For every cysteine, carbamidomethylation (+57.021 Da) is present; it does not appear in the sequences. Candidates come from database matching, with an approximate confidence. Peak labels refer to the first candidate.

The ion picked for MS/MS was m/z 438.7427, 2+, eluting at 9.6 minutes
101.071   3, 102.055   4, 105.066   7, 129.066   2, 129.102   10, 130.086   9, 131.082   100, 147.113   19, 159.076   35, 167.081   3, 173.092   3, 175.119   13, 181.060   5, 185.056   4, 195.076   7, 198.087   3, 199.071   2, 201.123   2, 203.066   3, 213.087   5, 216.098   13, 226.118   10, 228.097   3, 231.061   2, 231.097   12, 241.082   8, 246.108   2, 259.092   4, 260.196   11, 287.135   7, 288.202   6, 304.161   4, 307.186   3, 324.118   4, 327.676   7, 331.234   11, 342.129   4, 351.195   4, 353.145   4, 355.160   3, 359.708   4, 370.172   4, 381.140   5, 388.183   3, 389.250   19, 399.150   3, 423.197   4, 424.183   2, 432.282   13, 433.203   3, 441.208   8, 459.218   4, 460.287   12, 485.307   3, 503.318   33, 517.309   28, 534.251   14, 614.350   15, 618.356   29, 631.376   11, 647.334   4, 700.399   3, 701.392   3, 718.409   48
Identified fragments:
| m/z | ion |
|---|---|
| 101.071 | Q immonium |
| 129.102 | y1-H2O |
| 130.086 | y1-NH3 |
| 131.082 | a2 |
| 147.113 | y1 |
| 159.076 | b2 |
| 173.092 | internal AT |
| 198.087 | internal SQ-H2O |
| 216.098 | internal SQ |
| 228.097 | b3-H2O |
| 246.108 | b3 |
| 260.196 | y2 |
| 287.135 | internal ASQ |
| 307.186 | y6-H2O 2+ |
| 331.234 | y3 |
| 351.195 | y7-NH3 2+ |
| 359.708 | y7 2+ |
| 388.183 | internal SQAT |
| 432.282 | y4 |
| 485.307 | y5-H2O |
| 503.318 | y5 |
| 614.350 | y6-NH3 |
| 631.376 | y6 |
| 700.399 | y7-H2O |
| 718.409 | y7 |
Potential peptides:
#1 SASQATALK (0.99)
Mods: none
Molecular formula: C36H65N11O14
Calculated monoisotopic mass: 875.4712 Da
Precursor mass error: -0.5 ppm
Bond coverage: 7 of 8
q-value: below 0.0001
Precursor neutral mass: 875.471 Da

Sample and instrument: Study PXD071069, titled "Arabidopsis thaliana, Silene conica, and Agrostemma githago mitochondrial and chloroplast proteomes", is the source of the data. Experimental condition: organism: Arabidopsis thaliana; strain: Col-0; material: purified chloroplasts from rosette leaves; time: about 9 weeks after sowing; medium: potting mix, short day (10 h light); extract: PreOmics iST lysis, S-trap tryptic digest. Proteolysis: trypsin. Fragment spectra were generated by HCD and measured on Q Exactive HF.